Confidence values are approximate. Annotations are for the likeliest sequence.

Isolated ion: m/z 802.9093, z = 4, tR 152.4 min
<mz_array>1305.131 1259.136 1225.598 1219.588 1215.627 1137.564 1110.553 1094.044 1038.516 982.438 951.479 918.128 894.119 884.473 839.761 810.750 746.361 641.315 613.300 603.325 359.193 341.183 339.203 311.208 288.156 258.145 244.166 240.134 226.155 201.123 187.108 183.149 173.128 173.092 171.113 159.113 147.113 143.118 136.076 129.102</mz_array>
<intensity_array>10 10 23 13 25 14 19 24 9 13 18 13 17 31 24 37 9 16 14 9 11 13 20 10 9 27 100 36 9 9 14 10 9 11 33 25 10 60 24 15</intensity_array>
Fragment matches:
y1 +K	147.11
y2 +P	244.17
y3 +D	359.19
y8	884.47
y11 +PED	1225.60
y11(2+)	613.30
y18(2+)	1038.52
y20(2+) +GS	1110.55
y22(2+) +PL	1215.63
y22(3+)	810.75
y23(2+) +S	1259.14
y23(3+)	839.76
y24(3+) +Y	894.12
y26(3+) +TA	951.48
b2 +GI	171.11
b3 +S	258.15
y1-H2O	129.10
y2-H2O	226.16
y3-H2O	341.18
b3-H2O	240.13
b4-H2O	339.20
a2	143.12
internal SV-CO	159.11
internal TA	173.09
internal IS-CO	173.13
internal SV	187.11
internal IS	201.12
internal SVT	288.16
internal PSLLDD	641.32
imm(Y)	136.08
Rank 1: GISVTAYSPLGSPDRPWAKPEDPSLLDDPK (90%)
Formula: C144H222N36O47; Calculated mass: 3207.6088 Da; Error: -0.2 ppm; Bond coverage: 13 of 29; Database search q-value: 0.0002; From protein: aldose reductase (AKR1B1, A0A8V0YJV4); Measured neutral mass: 3207.608 Da; Order taken from the database: G1-I2, T5-A6, P9-L10, G11-S12, P13-K19, P20-D22, P23-D27

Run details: Experimental condition: organism: Gallus gallus; fraction: high-pH fraction 7. Proteolysis: trypsin. Acquisition: HCD on Q Exactive.